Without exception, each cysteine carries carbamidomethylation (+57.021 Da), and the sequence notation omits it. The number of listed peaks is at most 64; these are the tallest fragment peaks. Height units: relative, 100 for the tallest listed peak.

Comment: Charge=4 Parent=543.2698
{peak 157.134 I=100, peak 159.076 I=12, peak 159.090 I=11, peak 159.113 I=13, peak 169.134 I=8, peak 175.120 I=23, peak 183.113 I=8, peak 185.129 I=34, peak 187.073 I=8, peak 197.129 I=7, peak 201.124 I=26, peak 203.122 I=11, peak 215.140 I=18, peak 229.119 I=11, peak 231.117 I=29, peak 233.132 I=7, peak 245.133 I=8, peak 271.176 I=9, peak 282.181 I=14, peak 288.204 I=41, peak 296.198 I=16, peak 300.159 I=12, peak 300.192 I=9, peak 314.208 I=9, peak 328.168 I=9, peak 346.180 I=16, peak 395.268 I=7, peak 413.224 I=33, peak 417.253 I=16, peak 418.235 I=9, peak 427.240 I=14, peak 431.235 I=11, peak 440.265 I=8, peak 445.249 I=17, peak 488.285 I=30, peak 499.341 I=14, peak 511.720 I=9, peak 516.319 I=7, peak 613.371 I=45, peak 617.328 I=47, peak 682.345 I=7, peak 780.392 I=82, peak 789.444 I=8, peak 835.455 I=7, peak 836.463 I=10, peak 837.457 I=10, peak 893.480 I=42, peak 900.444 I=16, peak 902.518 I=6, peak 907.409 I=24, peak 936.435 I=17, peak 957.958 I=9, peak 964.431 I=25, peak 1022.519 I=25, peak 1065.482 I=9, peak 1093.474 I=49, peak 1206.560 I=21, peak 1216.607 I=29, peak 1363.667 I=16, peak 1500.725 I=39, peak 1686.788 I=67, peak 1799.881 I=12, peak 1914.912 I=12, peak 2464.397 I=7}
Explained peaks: 157.134 (a2), 159.076 (int AD-28), 175.120 (y1), 185.129 (b2), 187.073 (int AD), 201.124 (int DL-28), 229.119 (int DL), 271.176 (y2-17), 288.204 (y2), 300.159 (y5-18^2), 488.285 (y4), 617.328 (y5), 682.345 (y11^2), 780.392 (y6), 893.480 (y7), 900.444 (y15^2), 957.958 (y16^2), 1022.519 (y8), 1216.607 (y10), 1363.667 (y11), 1500.725 (y12), 1686.788 (y14), 1799.881 (y15), 1914.912 (y16)
Candidate peptides:
- ALADLGEHFGHELYEAELR (0.99)
Elemental formula: C97H144N26O31; Calculated mass: 2169.0491 Da; Share of listed intensity explained: 55%; Observed mass: 2169.050 Da

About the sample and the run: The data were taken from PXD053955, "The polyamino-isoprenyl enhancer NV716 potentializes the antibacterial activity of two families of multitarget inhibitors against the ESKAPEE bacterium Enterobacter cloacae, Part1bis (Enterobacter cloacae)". The sample was obtained from Enterobacter cloacae. Sample details: strain: ATCC 23355; material: cell lysate; extract: streptavidin enrichment of click-labelled proteins. Proteins were cut into peptides with trypsin. The mass spectrometer was Q Exactive Plus. Where isotope peaks gave a fragment's charge, it was converted to its singly charged m/z.